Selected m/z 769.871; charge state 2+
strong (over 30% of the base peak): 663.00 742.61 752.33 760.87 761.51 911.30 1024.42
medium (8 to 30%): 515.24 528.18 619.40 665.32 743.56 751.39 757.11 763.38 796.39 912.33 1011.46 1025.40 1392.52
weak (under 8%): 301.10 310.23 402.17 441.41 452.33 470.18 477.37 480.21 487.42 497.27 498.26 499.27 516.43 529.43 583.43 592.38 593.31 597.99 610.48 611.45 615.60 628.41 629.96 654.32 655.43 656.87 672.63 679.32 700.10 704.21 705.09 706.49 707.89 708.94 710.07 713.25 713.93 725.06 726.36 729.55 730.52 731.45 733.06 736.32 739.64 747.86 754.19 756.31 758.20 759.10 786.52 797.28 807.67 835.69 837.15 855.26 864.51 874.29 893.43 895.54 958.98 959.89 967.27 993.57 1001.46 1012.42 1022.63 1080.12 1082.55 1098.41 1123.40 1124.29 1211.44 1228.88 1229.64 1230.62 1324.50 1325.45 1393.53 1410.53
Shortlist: {"LTSNVIDMHSMYK": "99%"}
Modified residues: none; Molecular formula: C66H107N17O21S2; Matched intensity: 53%; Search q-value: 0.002; Species: Butyrivibrio fibrisolvens; Precursor neutral mass: 1537.727 Da; Specificity: one end was not made by the enzyme; Order taken from the database: L1-T2
Ions assigned:
y2	310.23
y4	528.18
y5	665.32
y6	796.39
y7	911.30
y8	1024.42
y9	1123.40
y10(2+)	619.40
y11	1324.50
y11(2+)	663.00
b5	515.24
b6	628.41
b9	1011.46
b10	1098.41
b11	1229.64
b12	1392.52
y7-H2O	893.43
b5-H2O	497.27
b5-NH3	498.26
b7-NH3	726.36
b11-H2O	1211.44
prec-H2O(2+)	760.87
b5-NH3+i	499.27
b5+i	516.43
y6+i	797.28
y7+i	912.33
b9+i	1012.42
y8+i	1025.40
y9+i	1124.29
b11+i	1230.62
y11+i	1325.45
b12+i	1393.53

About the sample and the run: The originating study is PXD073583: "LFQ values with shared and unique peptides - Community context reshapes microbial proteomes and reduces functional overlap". Recorded for this sample: medium: YCFA medium. Proteolysis: trypsin. Note that fragmentation was by CID. Low-resolution MS/MS; allow 0.5 m/z on fragment masses.